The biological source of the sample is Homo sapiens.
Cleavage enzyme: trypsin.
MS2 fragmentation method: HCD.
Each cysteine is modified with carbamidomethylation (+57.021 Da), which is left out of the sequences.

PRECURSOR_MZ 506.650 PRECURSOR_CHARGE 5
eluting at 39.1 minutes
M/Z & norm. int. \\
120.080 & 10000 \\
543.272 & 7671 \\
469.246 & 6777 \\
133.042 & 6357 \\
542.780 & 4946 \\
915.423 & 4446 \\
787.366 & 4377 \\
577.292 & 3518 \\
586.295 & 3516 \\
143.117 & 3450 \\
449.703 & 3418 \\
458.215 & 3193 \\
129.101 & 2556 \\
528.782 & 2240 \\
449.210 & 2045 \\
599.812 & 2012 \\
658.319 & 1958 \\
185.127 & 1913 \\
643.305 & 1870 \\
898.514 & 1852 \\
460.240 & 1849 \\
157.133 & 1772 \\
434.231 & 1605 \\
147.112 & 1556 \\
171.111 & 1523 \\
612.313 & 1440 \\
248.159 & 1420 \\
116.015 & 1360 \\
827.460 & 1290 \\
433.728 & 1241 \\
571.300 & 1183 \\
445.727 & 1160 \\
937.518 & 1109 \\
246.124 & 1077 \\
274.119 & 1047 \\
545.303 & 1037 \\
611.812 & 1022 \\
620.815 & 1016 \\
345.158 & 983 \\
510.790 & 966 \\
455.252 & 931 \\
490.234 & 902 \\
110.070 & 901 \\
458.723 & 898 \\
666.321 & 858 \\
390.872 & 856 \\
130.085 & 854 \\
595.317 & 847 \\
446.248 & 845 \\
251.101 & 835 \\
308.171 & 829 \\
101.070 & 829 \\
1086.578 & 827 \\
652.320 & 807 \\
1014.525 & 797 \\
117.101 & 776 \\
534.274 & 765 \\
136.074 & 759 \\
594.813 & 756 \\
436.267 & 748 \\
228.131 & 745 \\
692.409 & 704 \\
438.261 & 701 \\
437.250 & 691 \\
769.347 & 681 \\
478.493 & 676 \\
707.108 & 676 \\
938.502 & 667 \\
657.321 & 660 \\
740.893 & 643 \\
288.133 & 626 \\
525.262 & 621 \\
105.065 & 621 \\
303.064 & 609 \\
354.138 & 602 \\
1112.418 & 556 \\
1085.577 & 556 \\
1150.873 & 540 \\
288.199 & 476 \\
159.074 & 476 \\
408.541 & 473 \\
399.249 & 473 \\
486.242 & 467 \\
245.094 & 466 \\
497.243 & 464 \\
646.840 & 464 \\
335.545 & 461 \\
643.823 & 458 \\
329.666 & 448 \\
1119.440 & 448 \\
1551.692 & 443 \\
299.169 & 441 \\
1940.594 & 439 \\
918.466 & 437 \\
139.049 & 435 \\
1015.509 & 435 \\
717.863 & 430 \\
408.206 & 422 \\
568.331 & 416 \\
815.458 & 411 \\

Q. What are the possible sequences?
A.
#1 LGHKPM[Oxidation]VSAFSCLAVQESHWTK [very high]

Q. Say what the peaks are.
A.
101.070 immonium Q
110.070 immonium H
120.080 immonium F
129.101 y1-18
130.085 y1-17
133.042 immonium C(cam)
143.117 a2
147.112 y1
157.133 internal LA-28
159.074 internal SA
171.111 b2
185.127 internal LA
228.131 internal VQ
245.094 internal PM[Oxidation]
246.124 internal CL-28
248.159 y2
274.119 internal CL
288.133 internal WT
299.169 internal AVQ
308.171 b3
329.666 y5^2
345.158 internal CLA
354.138 internal ESH
433.728 b8^2
434.231 y3
436.267 b4
449.210 y7-18^2
449.703 y7-17^2
458.215 y7^2
460.240 b9-18^2
469.246 b9^2
534.274 b10-17^2
542.780 b10^2
543.272 y9^2
571.300 y4
577.292 b11-18^2
586.295 b11^2
599.812 y10^2
658.319 y5
666.321 b12^2
769.347 y6-18
787.366 y6
915.423 y7

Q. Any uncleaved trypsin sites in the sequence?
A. Missed sites: 0.